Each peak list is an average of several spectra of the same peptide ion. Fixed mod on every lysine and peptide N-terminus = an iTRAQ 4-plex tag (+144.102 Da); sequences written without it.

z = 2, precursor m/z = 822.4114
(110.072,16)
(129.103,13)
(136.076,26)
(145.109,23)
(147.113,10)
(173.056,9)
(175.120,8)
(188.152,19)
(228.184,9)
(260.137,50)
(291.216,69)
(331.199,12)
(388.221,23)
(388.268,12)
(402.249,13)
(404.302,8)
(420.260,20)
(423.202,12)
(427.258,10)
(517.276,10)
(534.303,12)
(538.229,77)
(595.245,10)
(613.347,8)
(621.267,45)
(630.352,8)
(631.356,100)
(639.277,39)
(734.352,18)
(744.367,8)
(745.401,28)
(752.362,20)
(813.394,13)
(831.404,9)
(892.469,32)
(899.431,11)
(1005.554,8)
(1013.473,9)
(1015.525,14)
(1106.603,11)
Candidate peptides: {"DYDTIFNPNEK": "very high"}
PTMs: only the fixed ones
Matched intensity: 75%
Backbone bonds with an ion: 10 of 10
Order not shown by the fragments: none
Explained peaks:
291.216: y1 +K
420.260: y2 +E
534.303: y3 +N
631.356: y4 +P
745.401: y5 +N
892.469: y6 +F
1005.554: y7 +I
1106.603: y8 +T
260.137: b1 +D
423.202: b2 +Y
538.229: b3 +D
639.277: b4 +T
752.362: b5 +I
899.431: b6 +F
1013.473: b7 +N
402.249: y2-H2O
517.276: y3-NH3
613.347: y4-H2O
621.267: b4-H2O
734.352: b5-H2O
136.076: immonium Y
145.109: tag ion

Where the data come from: The analysed material came from Plasmodium falciparum. Note that fragmentation was by HCD.